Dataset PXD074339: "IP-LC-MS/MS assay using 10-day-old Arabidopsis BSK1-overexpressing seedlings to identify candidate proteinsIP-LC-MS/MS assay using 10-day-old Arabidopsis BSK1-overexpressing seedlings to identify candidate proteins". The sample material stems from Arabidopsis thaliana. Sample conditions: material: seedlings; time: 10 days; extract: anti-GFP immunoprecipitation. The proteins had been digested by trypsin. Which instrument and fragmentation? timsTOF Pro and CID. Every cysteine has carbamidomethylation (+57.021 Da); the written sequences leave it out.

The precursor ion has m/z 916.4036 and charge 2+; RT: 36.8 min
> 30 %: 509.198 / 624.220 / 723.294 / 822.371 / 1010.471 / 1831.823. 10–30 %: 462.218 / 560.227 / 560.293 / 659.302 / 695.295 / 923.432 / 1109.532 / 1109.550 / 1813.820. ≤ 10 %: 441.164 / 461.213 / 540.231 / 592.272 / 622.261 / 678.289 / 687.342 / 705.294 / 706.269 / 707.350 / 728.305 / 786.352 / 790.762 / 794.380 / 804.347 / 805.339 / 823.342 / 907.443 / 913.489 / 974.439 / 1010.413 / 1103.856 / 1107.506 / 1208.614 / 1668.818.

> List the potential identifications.
#1 YTEDDVVSTDFVGDNR: 99%

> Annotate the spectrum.
* 1831.823 = precursor+
* 1010.471 = y(9)+
* 624.220 = b(5)+
* 822.371 = y(7)+
* 723.294 = b(6)+
* 509.198 = b(4)+
* 1109.532 = y(10)+
* 923.432 = y(8)+
* 695.295 = a(6)+
* 560.293 = y(5)+
* 462.218 = y(8)++
* 461.213 = y(4)+
* 707.350 = y(6)+
* 1010.413 = b(9)+
* 805.339 = y(7)-NH3+
* 804.347 = b(7)-H2O+
* 1208.614 = y(11)+

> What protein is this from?
Glyceraldehyde-3-phosphate dehydrogenase GAPC2, cytosolic (GAPC2, Q9FX54), residues 280 to 295 (not unique: other genes encoding it, 7).

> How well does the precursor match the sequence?
Theoretical m/z 916.4027; mass error +1.0 ppm.

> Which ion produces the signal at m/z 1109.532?
For m/z 1109.532, the assignment is y(10)+: the last 10 residues (VSTDFVGDNR), charge 1+.